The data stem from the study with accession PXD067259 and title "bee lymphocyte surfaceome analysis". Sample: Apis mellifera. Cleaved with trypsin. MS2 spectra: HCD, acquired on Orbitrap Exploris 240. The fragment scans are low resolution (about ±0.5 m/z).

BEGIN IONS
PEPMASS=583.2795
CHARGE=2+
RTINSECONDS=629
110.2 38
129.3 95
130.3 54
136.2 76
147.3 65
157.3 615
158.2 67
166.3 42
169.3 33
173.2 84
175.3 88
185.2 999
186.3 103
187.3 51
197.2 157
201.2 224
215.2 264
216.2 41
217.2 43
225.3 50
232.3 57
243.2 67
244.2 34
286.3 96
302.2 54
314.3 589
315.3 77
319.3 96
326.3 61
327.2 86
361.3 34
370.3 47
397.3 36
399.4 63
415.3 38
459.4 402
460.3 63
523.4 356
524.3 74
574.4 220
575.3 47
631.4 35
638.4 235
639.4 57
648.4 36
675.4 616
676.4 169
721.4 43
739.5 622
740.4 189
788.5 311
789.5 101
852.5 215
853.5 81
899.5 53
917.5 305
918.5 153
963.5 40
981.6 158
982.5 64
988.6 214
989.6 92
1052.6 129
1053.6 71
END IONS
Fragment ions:
m/z 157.3: a2
m/z 175.3: y1
m/z 185.2: b2
m/z 215.2: y2-NH3
m/z 232.3: y2
m/z 286.3: a3
m/z 302.2: y3-NH3
m/z 314.3: b3
m/z 319.3: y3
m/z 370.3: y7++
m/z 399.4: a4
m/z 523.4: y5
m/z 524.3: y5 13C
m/z 574.4: prec-H2O++
m/z 638.4: y6
m/z 639.4: y6 13C
m/z 721.4: y7-H2O
m/z 739.5: y7
m/z 740.4: y7 13C
m/z 852.5: y8
m/z 853.5: y8 13C
m/z 981.6: y9
m/z 982.5: y9 13C
m/z 1052.6: y10
m/z 1053.6: y10 13C
Putative peptide: IAEITDGM(+15.99)SGR
Match probability: 0.99
Not ruled out: none close
Modifications: oxidation on M8 | Chemical formula: C46H80N14O19S | Calculated monoisotopic mass: 1164.5445 Da | Error: -0.0 ppm | Explained intensity: 56% | Cleavages seen: 9 of 10 | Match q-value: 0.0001 | Protein: ATPase family AAA domain-containing protein 3A homolog (551329, A0A7M7GJ41) | Residues: 515-525 | Measured neutral mass: 1164.544 Da | Order taken from the database: G7-M8